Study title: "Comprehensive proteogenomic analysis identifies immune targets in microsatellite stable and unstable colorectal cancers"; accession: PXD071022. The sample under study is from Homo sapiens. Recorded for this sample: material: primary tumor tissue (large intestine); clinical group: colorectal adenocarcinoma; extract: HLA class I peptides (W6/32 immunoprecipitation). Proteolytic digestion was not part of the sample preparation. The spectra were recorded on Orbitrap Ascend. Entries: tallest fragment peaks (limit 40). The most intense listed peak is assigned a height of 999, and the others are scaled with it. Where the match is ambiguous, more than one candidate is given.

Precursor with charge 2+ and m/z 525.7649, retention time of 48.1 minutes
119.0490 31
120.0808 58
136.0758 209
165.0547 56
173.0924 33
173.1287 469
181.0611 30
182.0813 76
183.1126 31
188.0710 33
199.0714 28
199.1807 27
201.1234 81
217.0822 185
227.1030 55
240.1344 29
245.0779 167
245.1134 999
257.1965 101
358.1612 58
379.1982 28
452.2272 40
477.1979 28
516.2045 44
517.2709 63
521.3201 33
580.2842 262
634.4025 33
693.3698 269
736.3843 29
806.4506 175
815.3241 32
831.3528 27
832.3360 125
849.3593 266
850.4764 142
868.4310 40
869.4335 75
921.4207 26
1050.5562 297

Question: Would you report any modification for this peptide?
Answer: No modification to report.

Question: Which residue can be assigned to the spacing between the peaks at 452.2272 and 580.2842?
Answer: The distance between the peaks is 128.0570, which fits the residue mass of glutamine (Q), 128.0586.

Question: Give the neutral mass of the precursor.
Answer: Neutral mass = 2 × (m/z − 1.00728) = 1049.515 Da.

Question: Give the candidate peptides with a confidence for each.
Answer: DELIQRNY, 0.99

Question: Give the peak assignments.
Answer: 136.0758 imm Y, 182.0813 y1, 217.0822 a2, 245.0779 b2, 358.1612 b3, 452.2272 y3, 580.2842 y4, 693.3698 y5, 806.4506 y6

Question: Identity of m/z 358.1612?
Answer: The peak at m/z 358.1612 is assigned to b3, which represents the first 3 residues (DEL), charge 1+.

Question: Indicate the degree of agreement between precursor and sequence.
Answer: That is an error of +1.0 ppm, since the calculated m/z is 525.7644.

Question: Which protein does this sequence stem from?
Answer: Alpha-protein kinase 2 (ALPK2, Q86TB3), residues 1968 to 1975.